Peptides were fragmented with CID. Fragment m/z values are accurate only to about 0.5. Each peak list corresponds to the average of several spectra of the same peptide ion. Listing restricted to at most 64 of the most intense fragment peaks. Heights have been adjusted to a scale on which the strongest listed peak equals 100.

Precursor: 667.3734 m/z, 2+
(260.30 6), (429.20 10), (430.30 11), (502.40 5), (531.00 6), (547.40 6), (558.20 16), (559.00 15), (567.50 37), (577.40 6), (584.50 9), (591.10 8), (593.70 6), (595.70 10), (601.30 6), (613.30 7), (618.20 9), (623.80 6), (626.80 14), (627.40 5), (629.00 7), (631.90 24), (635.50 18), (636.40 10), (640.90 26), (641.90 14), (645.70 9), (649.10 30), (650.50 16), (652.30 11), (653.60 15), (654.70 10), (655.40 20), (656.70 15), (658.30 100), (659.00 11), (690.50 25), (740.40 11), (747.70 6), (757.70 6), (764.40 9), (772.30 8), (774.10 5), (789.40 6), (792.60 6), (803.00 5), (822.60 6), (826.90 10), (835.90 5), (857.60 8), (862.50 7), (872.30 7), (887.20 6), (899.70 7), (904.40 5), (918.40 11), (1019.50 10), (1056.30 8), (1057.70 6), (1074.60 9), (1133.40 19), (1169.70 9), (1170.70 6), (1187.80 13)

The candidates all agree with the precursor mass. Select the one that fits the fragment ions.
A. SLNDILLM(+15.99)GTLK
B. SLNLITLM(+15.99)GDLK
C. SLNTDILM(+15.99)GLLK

The answer is C, SLNTDILM(+15.99)GLLK.

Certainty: high, 99%
Peak identities:
260.30 → y2+
430.30 → y4+
577.40 → y5+
690.50 → y6+
918.40 → y8+
1019.50 → y9+
1133.40 → y10+
567.50 → y10++
623.80 → y11++
904.40 → b8+
1074.60 → b10+
1187.80 → b11+
627.40 → b6-NH3+
740.40 → b7-NH3+
1057.70 → b10-NH3+
1169.70 → b11-H2O+
658.30 → precursor-H2O++